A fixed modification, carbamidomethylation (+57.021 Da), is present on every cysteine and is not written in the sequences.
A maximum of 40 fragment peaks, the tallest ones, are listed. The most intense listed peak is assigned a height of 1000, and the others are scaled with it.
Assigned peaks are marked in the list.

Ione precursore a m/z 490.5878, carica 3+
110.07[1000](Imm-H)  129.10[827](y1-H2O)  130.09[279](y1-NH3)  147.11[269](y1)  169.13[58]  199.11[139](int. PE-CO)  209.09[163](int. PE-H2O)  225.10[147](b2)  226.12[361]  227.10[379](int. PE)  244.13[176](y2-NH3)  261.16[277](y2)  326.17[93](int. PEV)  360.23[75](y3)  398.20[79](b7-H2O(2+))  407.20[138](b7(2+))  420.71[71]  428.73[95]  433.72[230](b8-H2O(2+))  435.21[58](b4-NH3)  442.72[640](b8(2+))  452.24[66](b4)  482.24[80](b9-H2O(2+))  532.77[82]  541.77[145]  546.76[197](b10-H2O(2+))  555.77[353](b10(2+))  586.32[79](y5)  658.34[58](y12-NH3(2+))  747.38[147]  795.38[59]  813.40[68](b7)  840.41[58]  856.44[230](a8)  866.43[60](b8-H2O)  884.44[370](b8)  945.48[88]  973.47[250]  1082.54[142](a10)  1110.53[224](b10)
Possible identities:
1) HSARPYTAPEVNK, probability 99%
Calculated mass: 1468.7423 Da; Precursor mass error: -0.5 ppm; Explained intensity: 83%; Bonds covered: 7 of 12; Observed mass: 1468.742 Da; Residues the ladder does not order: H1-S2, A3-R4, P5-T7, P9-E10

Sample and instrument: Sample details: run type: standard. Fragmentation: HCD. The sample consists of synthetic peptides.